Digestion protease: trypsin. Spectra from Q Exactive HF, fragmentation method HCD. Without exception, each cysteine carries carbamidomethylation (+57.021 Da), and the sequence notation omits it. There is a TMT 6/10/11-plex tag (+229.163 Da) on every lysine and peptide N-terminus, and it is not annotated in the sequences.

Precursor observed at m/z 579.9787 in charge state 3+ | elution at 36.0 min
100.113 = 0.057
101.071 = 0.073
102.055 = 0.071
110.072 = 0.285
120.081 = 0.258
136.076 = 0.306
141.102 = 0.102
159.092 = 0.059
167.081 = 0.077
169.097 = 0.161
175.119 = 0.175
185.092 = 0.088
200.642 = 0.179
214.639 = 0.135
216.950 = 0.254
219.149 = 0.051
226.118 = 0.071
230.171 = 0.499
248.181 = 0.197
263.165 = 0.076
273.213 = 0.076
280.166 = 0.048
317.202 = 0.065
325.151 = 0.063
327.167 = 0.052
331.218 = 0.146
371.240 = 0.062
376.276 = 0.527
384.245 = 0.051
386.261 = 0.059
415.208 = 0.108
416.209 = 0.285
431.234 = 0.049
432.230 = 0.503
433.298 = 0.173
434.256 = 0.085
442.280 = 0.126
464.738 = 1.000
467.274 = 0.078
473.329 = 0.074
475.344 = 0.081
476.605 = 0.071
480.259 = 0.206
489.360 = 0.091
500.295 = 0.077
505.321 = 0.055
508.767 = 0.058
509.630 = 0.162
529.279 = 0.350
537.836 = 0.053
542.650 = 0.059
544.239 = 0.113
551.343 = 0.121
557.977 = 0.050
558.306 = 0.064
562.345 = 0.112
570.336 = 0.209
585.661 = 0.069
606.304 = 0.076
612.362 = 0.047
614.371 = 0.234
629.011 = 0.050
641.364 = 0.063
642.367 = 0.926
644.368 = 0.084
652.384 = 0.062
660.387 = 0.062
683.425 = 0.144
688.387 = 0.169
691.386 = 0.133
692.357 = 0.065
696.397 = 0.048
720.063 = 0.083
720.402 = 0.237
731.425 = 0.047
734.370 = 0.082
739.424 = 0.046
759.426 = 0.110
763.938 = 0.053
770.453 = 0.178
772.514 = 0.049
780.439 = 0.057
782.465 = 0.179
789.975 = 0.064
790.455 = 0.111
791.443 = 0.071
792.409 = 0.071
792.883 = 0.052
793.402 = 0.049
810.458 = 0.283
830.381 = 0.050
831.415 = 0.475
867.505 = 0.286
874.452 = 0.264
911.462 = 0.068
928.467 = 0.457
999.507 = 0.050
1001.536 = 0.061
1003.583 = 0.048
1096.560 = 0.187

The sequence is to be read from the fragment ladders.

Precursor m/z 579.9787, charge 3+, neutral mass 1736.914 Da.

y fragments, read from the C-terminus, starting with one water and one proton (19.018):
y1 175.119: +156.101 = R
y? 606.304: +431.185 = a stretch of undetermined residues
y? 734.370: +128.066 = Q
y? 831.415: +97.045 = P
y? 928.467: +97.052 = P
y? 999.507: +71.040 = A
y? 1096.560: +97.053 = P
From the final y ion to the whole peptide (MH+): 641.36 = a stretch of undetermined residues

b series, N-terminal end first, starting from the mass of a proton (1.007):
b1 317.202: +316.195 = S with the terminal +229.16
b2 432.230: +115.028 = D
b3 529.279: +97.049 = P
b4 642.367: +113.088 = L/I
b5 739.424: +97.057 = P
b6 810.458: +71.034 = A

Result: SDPLPAPPQ(431.185 Da)R, incomplete where a mass is shown. Any L could be I.

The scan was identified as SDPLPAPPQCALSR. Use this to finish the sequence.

C[+57.0215]ALS accounts for the 431.185 gap (calc. 431.184).
Its calculated mass is 1736.908 Da, and the precursor gives 1736.914.

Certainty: 99%
Interpreted peaks: {"immonium Q": 101.071, "y1": 175.119, "whole tag": 230.171, "b1": 317.202, "y7^2": 416.209, "b2": 432.230, "y8^2": 464.738, "b3": 529.279, "y5": 606.304, "a4": 614.371, "b4": 642.367, "y6": 734.370, "b5": 739.424, "a6": 782.465, "b6": 810.458, "y7": 831.415, "y8": 928.467, "y9": 999.507, "y10": 1096.560}